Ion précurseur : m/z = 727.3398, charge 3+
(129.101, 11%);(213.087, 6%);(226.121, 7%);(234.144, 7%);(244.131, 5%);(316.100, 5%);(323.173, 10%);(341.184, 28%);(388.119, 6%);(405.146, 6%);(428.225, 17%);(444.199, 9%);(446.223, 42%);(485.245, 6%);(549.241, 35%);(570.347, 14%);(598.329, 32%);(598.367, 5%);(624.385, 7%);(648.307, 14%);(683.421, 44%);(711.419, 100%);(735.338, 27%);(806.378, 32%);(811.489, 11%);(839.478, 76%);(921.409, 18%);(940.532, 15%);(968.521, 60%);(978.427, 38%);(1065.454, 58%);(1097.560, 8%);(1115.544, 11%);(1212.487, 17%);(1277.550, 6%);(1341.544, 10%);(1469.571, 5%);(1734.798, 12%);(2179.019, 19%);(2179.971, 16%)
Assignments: y2+ = 234.144 | y4+ = 446.223 | y5+ = 549.241 | y6+ = 648.307 | y7+ = 735.338 | y8+ = 806.378 | y9+ = 921.409 | y10+ = 978.427 | y11+ = 1065.454 | y12+ = 1212.487 | y13+ = 1341.544 | y14+ = 1469.571 | b4+ = 428.225 | b5+ = 485.245 | b6+ = 598.329 | b7+ = 711.419 | b8+ = 839.478 | b9+ = 968.521 | b10+ = 1115.544 | b17+ = 1734.798 | b10-H2O+ = 1097.560 | a3+ = 244.131 | a7+ = 683.421 | a9+ = 940.532 | internal PD = 213.087 | internal CPD = 316.100 | internal PDK = 341.184 | internal QEM[+15.9949] = 405.146 | internal PSRGLI = 624.385
Best candidate: SPSRGLIQEM[+15.9949]SGDASVCPDKS
ID confidence: 99%
Modified residues: oxidation on M10 | Elemental formula: C87H146N26O35S2 | Calculated mass: 2178.9885 Da | Precursor mass error: +4.1 ppm | Intensity explained: 87% | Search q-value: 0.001 | Protein match: Semaphorin-4D (SEMA4D, Q92854) | Residues: 537-557 | Precursor neutral mass: 2178.998 Da

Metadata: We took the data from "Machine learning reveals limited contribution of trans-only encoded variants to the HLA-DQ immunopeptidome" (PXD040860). Sample organism: Homo sapiens. Was there a digestion step? No, the peptides were measured without protease treatment. The instrument in this experiment was TripleTOF 5600.